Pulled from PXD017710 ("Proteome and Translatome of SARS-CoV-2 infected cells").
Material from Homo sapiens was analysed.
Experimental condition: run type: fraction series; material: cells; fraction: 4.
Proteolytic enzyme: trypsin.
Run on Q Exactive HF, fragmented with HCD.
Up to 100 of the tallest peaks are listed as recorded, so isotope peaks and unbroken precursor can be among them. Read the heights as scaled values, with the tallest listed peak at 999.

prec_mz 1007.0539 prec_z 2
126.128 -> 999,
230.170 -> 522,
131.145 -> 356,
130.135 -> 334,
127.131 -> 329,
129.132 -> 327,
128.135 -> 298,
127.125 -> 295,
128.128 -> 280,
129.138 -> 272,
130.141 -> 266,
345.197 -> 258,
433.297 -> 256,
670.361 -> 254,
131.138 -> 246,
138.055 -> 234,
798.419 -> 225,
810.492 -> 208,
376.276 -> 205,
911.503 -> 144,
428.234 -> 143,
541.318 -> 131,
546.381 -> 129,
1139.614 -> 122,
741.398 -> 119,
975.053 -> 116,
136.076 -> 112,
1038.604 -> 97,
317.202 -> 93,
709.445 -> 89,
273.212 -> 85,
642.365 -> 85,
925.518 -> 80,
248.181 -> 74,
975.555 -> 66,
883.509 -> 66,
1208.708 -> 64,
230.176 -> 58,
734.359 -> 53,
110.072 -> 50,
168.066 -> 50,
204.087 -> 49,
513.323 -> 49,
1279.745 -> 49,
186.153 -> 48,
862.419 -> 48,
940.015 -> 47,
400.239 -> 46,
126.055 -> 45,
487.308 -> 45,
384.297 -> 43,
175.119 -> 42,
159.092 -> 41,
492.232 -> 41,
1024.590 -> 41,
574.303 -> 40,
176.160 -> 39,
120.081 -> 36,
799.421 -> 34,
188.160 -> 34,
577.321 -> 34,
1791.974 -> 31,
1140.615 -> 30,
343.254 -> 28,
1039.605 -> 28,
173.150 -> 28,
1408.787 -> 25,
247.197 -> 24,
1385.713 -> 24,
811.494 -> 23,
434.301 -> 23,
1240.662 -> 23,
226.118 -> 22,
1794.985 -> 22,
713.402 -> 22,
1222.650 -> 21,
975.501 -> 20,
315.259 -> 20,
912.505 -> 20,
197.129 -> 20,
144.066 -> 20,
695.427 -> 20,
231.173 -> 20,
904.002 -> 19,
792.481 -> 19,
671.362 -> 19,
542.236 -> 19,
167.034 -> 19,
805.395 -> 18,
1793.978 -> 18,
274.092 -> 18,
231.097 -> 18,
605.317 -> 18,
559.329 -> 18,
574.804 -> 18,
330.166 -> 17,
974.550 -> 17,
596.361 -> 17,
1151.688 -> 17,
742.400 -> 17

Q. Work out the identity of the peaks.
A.
* 376.276 = y1 +K(+229.16)
* 433.297 = y2 +G
* 546.381 = y3 +L
* 709.445 = y4 +Y
* 810.492 = y5 +T
* 925.518 = y6 +D
* 1038.604 = y7 +L
* 1151.688 = y8 +I
* 1208.708 = y9 +G
* 1279.745 = y10 +A
* 1408.787 = y11 +E
* 345.197 = b1 +(+229.16)-D
* 492.232 = b2 +M(+15.99)
* 605.317 = b3 +L
* 734.359 = b4 +E
* 805.395 = b5 +A
* 862.419 = b6 +G
* 975.501 = b7 +I
* 792.481 = y5-H2O
* 428.234 = b2-CH4SO
* 541.318 = b3-CH4SO
* 670.361 = b4-CH4SO
* 741.398 = b5-CH4SO
* 798.419 = b6-CH4SO
* 911.503 = b7-CH4SO
* 1024.590 = b8-CH4SO
* 1139.614 = b9-CH4SO
* 1240.662 = b10-CH4SO
* 317.202 = a1
* 577.321 = a3
* 975.053 = precursor-CH4SO++
* 330.166 = int LDT
* 136.076 = imm(Y)
* 230.170 = intact tag
* 126.128 = reporter ion
* 127.125 = reporter ion
* 127.131 = reporter ion
* 128.128 = reporter ion
* 128.135 = reporter ion
* 129.132 = reporter ion
* 129.138 = reporter ion
* 130.135 = reporter ion
* 130.141 = reporter ion
* 131.138 = reporter ion
* 131.145 = reporter ion
* 231.173 = intact tag iso1
* 434.301 = y2 iso1
* 671.362 = b4-CH4SO iso1
* 742.400 = b5-CH4SO iso1
* 799.421 = b6-CH4SO iso1
* 811.494 = y5 iso1
* 912.505 = b7-CH4SO iso1
* 975.555 = precursor-CH4SO++ iso1
* 1039.605 = y7 iso1
* 1140.615 = b9-CH4SO iso1

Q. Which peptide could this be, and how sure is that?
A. (+229.16)-DM(+15.99)LEAGILDTYLGK(+229.16)
Confidence: secure

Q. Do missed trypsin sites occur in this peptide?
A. No.